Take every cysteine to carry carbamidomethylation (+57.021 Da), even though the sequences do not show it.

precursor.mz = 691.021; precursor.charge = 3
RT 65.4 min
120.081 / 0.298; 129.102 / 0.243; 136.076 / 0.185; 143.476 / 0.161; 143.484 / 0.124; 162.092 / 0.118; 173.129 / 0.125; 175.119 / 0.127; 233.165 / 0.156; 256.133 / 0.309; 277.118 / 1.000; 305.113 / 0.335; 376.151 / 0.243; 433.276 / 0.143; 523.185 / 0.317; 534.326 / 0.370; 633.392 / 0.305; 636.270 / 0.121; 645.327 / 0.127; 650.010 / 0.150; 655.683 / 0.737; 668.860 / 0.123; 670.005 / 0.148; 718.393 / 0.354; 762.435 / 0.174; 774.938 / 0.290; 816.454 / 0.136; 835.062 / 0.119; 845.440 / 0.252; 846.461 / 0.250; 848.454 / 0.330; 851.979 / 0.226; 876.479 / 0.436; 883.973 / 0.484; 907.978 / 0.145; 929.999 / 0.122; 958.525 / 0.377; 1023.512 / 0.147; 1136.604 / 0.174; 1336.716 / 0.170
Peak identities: 129.10 [y1-H2O] | 136.08 [Y immonium] | 433.28 [y4] | 523.19 [b4] | 534.33 [y5] | 633.39 [y6] | 636.27 [b5] | 668.86 [y12++] | 718.39 [y13++] | 762.44 [y7] | 774.94 [y14++] | 876.48 [y8] | 1023.51 [y9] | 1136.60 [y10] | 1336.72 [y12]
Suggested sequence: (+42.01)-DYAMIVSLLM(+15.99)NEVTSAKK
Chance of being right: 75%

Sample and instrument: Material from Caenorhabditis elegans was analysed. Recorded for this sample: treatment: BS3 cross-linking; dose: 0.5 mM BS3; extract: in-gel trypsin digest of cross-linked bands. Cleaved with trypsin. Instrument | Orbitrap Ascend.